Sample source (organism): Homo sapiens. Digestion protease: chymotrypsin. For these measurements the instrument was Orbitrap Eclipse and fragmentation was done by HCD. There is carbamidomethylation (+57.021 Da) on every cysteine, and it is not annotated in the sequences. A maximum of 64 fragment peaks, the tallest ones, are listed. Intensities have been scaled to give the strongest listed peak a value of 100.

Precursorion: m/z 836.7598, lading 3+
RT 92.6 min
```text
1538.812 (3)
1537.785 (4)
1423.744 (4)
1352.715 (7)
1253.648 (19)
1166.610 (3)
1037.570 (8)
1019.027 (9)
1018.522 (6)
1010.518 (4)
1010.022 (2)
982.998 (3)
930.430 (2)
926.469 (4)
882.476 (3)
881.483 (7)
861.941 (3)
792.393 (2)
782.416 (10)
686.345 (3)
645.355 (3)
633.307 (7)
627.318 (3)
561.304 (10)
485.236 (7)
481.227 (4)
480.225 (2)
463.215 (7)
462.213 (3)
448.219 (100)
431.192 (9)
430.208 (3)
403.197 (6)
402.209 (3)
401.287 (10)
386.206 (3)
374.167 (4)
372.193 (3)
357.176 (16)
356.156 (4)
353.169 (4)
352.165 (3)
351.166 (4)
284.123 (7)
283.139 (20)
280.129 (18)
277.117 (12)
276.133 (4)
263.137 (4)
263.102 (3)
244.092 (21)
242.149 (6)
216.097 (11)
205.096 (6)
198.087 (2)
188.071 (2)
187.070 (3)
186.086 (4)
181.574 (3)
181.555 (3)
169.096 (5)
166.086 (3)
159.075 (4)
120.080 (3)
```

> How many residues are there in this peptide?
Number of residues: 24.

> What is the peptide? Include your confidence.
#1 ASSQVALENANAVSEGVVHEDLRL 99%

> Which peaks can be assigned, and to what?
401.287	y3
645.355	y5
782.416	y6
881.483	y7
1037.570	y9
1166.610	y10
1253.648	y11
627.318	y11^2
1352.715	y12
1423.744	y13
1537.785	y14
861.941	y16^2
926.469	y17^2
982.998	y18^2
1018.522	y19^2
159.075	b2
374.167	b4
1010.022	y19-NH3^2
356.156	b4-H2O
357.176	internal LEN
1010.518	y19-NH3^2+i
1019.027	y19^2+i

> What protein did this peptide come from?
Nucleolar protein 56 (NOP56, O00567), residues 55 to 78.

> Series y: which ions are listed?
y3, y5, y6, y7, y9, y10, y11, y12, y13, y14, y16, y17, y18 and y19.

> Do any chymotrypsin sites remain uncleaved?
After L7 and L22; 2 in total.

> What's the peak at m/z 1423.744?
The annotation at m/z 1423.744 is y13, which stands for the last 13 residues (AVSEGVVHEDLRL), charge 1+.